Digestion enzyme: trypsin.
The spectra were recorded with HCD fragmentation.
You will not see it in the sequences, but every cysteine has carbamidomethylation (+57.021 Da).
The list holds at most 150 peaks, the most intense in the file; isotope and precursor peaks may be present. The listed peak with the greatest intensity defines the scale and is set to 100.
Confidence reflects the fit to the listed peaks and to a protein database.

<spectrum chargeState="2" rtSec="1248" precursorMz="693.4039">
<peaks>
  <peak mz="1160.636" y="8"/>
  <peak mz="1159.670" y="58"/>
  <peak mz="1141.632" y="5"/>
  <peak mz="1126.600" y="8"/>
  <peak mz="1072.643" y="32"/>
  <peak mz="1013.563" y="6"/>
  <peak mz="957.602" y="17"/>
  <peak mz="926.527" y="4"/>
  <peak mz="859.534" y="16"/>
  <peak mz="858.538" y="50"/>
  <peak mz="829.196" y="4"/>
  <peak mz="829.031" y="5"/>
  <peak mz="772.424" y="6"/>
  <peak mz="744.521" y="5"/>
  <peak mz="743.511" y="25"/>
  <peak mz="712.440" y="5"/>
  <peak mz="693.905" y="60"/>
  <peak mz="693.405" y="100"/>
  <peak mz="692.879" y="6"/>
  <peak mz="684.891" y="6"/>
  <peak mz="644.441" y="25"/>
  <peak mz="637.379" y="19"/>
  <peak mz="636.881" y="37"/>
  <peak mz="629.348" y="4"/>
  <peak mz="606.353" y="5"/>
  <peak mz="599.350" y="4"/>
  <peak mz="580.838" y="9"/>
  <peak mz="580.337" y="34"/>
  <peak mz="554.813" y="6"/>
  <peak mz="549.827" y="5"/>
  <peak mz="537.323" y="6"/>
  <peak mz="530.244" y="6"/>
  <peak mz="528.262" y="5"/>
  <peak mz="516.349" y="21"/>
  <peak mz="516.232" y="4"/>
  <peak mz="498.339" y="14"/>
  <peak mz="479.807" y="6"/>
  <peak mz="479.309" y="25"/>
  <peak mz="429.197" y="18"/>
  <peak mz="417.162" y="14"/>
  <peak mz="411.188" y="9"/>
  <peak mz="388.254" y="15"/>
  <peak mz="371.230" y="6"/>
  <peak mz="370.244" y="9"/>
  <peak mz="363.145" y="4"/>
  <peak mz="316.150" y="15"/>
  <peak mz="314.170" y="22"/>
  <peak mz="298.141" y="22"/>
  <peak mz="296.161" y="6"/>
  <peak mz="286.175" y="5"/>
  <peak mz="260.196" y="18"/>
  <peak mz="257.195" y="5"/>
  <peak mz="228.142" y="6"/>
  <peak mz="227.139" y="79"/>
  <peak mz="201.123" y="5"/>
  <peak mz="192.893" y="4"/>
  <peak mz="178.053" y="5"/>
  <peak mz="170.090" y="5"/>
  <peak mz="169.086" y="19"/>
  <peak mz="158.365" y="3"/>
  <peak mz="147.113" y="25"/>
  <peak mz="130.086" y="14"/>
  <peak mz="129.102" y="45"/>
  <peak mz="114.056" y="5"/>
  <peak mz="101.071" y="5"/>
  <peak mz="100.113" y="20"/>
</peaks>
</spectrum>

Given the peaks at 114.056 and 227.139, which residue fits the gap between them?
The peaks are 113.083 apart, matching leucine or isoleucine (L/I) with residue mass 113.084.

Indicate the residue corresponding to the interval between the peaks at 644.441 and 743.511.
Subtraction gives 99.070, which matches the residue mass of valine (V) (99.068).

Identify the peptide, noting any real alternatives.
(+42.01)-ALSDVDVKKQIK
Probability: 99%

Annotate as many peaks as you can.
101.071 is Q immonium; 114.056 is b_1; 129.102 is y_1-H2O; 130.086 is y_1-NH3; 147.113 is y_1; 201.123 is internal LS; 227.139 is b_2; 228.142 is b_2 isotope; 257.195 is internal KK; 260.196 is y_2; 286.175 is a_3; 296.161 is b_3-H2O; 298.141 is internal LSD-H2O; 314.170 is b_3; 316.150 is internal LSD; 370.244 is y_3-H2O; 371.230 is y_3-NH3; 388.254 is y_3; 411.188 is b_4-H2O; 417.162 is internal SDVD; 429.197 is b_4; 479.309 is y_8++; 479.807 is y_8++ isotope; 498.339 is y_4-H2O; 516.349 is y_4; 528.262 is b_5; 554.813 is b_10-H2O++; 580.337 is y_10++; 580.838 is y_10++ isotope; 636.881 is y_11++; 637.379 is y_11++ isotope; 644.441 is y_5; 684.891 is precursor-NH3++; 693.405 is precursor++; 693.905 is precursor++ isotope; 743.511 is y_6; 744.521 is y_6 isotope; 858.538 is y_7; 859.534 is y_7 isotope; 957.602 is y_8; 1072.643 is y_9; 1126.600 is b_10; 1141.632 is y_10-H2O; 1159.670 is y_10

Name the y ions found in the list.
y1, y2, y3, y4, y5, y6, y7, y8, y9, y10 and y11.

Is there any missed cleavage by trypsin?
The sequence shows 2: after K8 and K9.

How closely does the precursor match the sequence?
With a calculated m/z of 693.4036, the error comes to +0.5 ppm.

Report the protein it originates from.
V-type proton ATPase subunit E 2 (ATP6V1E2, Q96A05), residues 2 to 13.